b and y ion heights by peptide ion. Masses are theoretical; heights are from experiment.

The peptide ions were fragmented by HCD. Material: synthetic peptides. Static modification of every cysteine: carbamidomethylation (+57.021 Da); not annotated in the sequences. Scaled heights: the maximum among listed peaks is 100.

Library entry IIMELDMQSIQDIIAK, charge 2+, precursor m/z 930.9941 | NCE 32
"147.113","17" [y1]
"218.150","41" [y2]
"227.175","100" [b2]
"331.234","36" [y3]
"358.216","21" [b3]
"444.318","20" [y4]
"487.258","47" [b4]
"559.345","22" [y5]
"573.813","1" [y10^2]
"600.343","6" [b5]
"687.404","30" [y6]
"715.370","19" [b6]
"800.488","18" [y7]
"817.910","2" [y14^2]
"846.410","5" [b7]
"887.520","59" [y8]
"974.469","5" [b8]
"1015.578","34" [y9]
"1061.501","3" [b9]
"1146.619","34" [y10]
"1261.646","65" [y11]
"1374.730","35" [y12]
"1417.670","2" [b12]
"1503.772","21" [y13]
"1634.813","23" [y14]

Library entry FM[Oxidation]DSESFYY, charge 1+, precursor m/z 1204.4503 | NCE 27
"182.081","1" [y1]
"295.111","68" [b2]
"345.145","19" [y2]
"410.138","100" [b3]
"492.213","4" [y3]
"497.170","52" [b4]
"579.245","3" [y4]
"626.213","60" [b5]
"708.288","2" [y5]
"713.245","53" [b6]
"860.313","32" [b7]
"1023.376","17" [b8]

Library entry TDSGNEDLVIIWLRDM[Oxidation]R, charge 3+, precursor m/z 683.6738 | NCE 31
"175.119","4" [y1]
"217.082","57" [b2]
"304.114","6" [b3]
"322.154","43" [y2]
"361.135","1" [b4]
"437.181","1" [y3]
"446.727","3" [y6^2]
"503.269","8" [y7^2]
"559.811","16" [y8^2]
"604.221","1" [b6]
"609.345","22" [y9^2]
"665.887","30" [y10^2]
"723.400","45" [y11^2]
"787.922","35" [y12^2]
"844.943","23" [y13^2]
"873.454","42" [y14^2]
"892.446","1" [y6]
"916.970","100" [y15^2]
"974.483","18" [y16^2]

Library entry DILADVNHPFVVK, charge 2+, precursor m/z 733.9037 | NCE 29
"147.113","27" [y1]
"229.118","100" [b2]
"246.181","25" [y2]
"342.202","55" [b3]
"345.250","7" [y3]
"413.239","11" [b4]
"470.274","7" [y8^2]
"492.318","7" [y4]
"527.788","18" [y9^2]
"528.266","14" [b5]
"563.306","43" [y10^2]
"589.371","67" [y5]
"619.848","77" [y11^2]
"627.335","6" [b6]
"676.390","8" [y12^2]
"726.430","19" [y6]
"741.378","3" [b7]
"840.473","37" [y7]
"878.437","16" [b8]
"939.541","28" [y8]
"975.489","11" [b9]
"1054.568","69" [y9]
"1122.558","8" [b10]
"1125.605","89" [y10]
"1221.626","22" [b11]
"1238.689","42" [y11]
"1320.695","15" [b12]

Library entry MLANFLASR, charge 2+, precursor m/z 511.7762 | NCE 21
"175.119","2" [y1]
"245.132","65" [b2]
"262.151","8" [y2]
"316.169","18" [b3]
"333.188","18" [y3]
"389.714","4" [y7^2]
"430.212","7" [b4]
"446.272","31" [y4]
"577.280","6" [b5]
"593.341","17" [y5]
"690.364","3" [b6]
"707.383","28" [y6]
"761.401","4" [b7]
"778.421","100" [y7]
"891.505","13" [y8]

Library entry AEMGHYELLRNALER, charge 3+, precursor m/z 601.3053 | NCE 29
"175.119","23" [y1]
"201.087","34" [b2]
"332.127","1" [b3]
"379.717","2" [y6^2]
"417.246","2" [y3]
"436.259","2" [y7^2]
"492.801","10" [y8^2]
"526.208","5" [b5]
"557.322","15" [y9^2]
"602.326","7" [y5]
"638.854","58" [y10^2]
"657.817","1" [b11^2]
"693.335","4" [b12^2]
"707.383","30" [y11^2]
"735.894","91" [y12^2]
"749.877","2" [b13^2]
"801.414","100" [y13^2]
"814.398","4" [b14^2]
"818.314","2" [b7]
"865.936","7" [y14^2]
"931.398","2" [b8]

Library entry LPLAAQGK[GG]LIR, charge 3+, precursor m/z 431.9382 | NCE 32
"175.119","42" [y1]
"201.147","2" [y3^2]
"211.144","62" [b2]
"288.203","47" [y2]
"322.216","11" [y4^2]
"324.228","6" [b3]
"350.727","7" [y5^2]
"395.265","8" [b4]
"401.287","100" [y3]
"414.756","6" [y6^2]
"450.275","13" [y7^2]
"466.302","9" [b5]
"485.793","17" [y8^2]
"542.335","11" [y9^2]
"590.862","25" [y10^2]
"594.361","3" [b6]
"643.425","27" [y4]
"651.382","3" [b7]
"700.446","90" [y5]
"828.505","32" [y6]
"899.542","40" [y7]
"970.579","57" [y8]
"1006.604","2" [b9]
"1083.663","12" [y9]